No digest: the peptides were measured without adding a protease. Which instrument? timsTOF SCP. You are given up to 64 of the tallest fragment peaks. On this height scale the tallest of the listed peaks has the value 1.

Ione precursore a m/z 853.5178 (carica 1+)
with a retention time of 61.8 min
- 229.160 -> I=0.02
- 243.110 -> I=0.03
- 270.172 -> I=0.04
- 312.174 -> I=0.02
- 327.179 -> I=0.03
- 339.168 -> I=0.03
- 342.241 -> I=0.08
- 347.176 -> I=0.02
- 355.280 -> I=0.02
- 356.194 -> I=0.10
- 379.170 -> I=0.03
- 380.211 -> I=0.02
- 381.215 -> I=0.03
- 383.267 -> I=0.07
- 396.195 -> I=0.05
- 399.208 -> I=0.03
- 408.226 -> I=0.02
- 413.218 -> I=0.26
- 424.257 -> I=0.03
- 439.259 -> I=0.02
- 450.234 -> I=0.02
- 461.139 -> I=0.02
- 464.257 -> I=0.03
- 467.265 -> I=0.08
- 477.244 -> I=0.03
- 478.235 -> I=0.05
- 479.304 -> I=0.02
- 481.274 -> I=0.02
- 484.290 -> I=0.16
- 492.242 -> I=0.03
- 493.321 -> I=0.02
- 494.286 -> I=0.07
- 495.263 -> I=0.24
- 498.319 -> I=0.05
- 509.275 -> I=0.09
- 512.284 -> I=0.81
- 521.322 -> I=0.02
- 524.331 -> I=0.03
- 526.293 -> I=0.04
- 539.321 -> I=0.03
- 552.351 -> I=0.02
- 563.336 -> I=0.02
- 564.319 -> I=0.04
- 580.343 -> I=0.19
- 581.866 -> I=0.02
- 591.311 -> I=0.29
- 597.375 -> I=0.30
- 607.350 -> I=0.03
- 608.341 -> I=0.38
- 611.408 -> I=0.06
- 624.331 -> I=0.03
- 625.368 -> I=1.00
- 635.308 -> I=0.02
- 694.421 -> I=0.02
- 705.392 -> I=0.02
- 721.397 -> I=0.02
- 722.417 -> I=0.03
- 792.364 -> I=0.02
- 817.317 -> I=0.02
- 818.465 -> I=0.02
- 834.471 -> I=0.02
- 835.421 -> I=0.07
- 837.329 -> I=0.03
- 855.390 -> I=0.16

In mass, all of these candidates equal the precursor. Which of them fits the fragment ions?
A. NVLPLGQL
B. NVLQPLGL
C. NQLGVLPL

Answer: C
Matched fragment ions of the b and y series: 2 for A, 1 for B and 10 for C.

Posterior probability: 99%
Marked peaks: 229.160 is y2, 342.241 is y3, 498.319 is y5, 611.408 is y6, 243.110 is b2, 356.194 is b3, 413.218 is b4, 512.284 is b5, 625.368 is b6, 722.417 is b7, 396.195 is b4-17, 494.286 is b5-18, 495.263 is b5-17, 607.350 is b6-18, 608.341 is b6-17, 705.392 is b7-17, 484.290 is a5, 597.375 is a6, 694.421 is a7, 383.267 is LGVL internal